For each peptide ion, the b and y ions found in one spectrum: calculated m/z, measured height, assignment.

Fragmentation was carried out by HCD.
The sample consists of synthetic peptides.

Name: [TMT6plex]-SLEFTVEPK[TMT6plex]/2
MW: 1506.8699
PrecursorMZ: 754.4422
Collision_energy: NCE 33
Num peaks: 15
317.202 25 b1
376.276 9 y1
430.286 14 b2
473.328 100 y2
559.329 24 b3
602.371 11 y3
701.440 5 y4
706.397 9 b4
802.487 5 y5
807.445 9 b5
906.513 6 b6
949.556 5 y6
1035.556 14 b7
1078.598 2 y7
1191.682 1 y8

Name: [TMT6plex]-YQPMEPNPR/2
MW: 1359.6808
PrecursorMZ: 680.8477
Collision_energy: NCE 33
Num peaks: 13
175.119 10 y1
272.172 18 y2
393.234 46 b1
483.267 100 y4
521.292 66 b2
612.310 3 y5
618.345 2 b3
743.350 2 y6
749.385 16 b4
840.403 71 y7
878.428 82 b5
968.462 31 y8
1089.524 31 b7

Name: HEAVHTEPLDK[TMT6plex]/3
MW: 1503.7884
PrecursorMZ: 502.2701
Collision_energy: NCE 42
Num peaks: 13
267.109 41 b2
287.640 60 b5^2+
338.146 36 b3
351.223 7 y4^2+
376.276 100 y1
402.685 2 b7^2+
437.214 81 b4
491.303 82 y2
574.273 12 b5
604.387 47 y3
701.440 75 y4
830.482 5 y5
931.530 3 y6

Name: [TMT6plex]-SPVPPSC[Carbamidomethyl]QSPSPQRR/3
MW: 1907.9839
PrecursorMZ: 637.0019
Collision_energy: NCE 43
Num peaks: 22
175.119 31 y1
278.669 4 y4^2+
317.202 31 b1
331.220 1 y2
370.712 6 y6^2+
414.255 4 b2
478.257 2 y8^2+
513.323 100 b3
556.331 3 y4
558.272 2 y9^2+
601.788 2 y10^2+
650.315 8 y11^2+
698.841 31 y12^2+
740.416 6 y6
748.375 2 y13^2+
794.461 4 b6
796.902 7 y14^2+
827.448 2 y7
867.943 3 b14^2+
954.492 2 b7
1299.622 1 y11
1396.675 1 y12

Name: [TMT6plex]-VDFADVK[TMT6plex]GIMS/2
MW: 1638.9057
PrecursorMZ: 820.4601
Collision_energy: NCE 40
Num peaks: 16
329.239 33 b1
444.266 91 b2
591.334 22 b3
617.366 25 b7^2+
645.877 43 b8^2+
662.371 17 b4
702.419 18 b9^2+
764.454 20 y5
767.939 6 b10^2+
777.398 100 b5
863.522 22 y6
876.466 22 b6
978.549 8 y7
1049.586 7 y8
1196.655 6 y9
1311.682 5 y10